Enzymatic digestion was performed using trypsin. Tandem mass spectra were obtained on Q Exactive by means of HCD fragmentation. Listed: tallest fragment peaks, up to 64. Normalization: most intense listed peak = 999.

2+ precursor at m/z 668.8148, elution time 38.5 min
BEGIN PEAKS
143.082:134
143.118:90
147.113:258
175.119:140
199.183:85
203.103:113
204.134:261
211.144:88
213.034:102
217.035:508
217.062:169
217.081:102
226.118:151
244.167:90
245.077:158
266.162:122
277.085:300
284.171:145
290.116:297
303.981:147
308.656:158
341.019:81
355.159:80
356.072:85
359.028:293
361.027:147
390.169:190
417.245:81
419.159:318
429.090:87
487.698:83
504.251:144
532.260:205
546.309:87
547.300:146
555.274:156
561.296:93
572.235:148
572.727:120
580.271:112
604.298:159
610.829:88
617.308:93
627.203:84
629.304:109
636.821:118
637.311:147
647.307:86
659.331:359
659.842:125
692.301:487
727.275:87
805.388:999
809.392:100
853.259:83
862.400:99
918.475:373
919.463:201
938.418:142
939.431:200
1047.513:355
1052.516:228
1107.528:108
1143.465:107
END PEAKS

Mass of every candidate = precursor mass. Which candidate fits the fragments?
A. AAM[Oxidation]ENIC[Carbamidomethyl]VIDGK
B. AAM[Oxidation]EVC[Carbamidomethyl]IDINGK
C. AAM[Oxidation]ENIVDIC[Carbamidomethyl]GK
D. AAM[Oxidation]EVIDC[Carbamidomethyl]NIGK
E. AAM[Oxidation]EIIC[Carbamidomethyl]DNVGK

Answer: E

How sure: 99%
Assignments:
- 143.082: b2
- 147.113: y1
- 204.134: y2
- 226.118: b3-CH4SO
- 290.116: b3
- 355.159: b4-CH4SO
- 390.169: int. M[Oxidation]EI
- 417.245: y4
- 419.159: b4
- 636.821: prec-CH4SO 2+
- 692.301: y6
- 805.388: y7
- 918.475: y8
- 1047.513: y9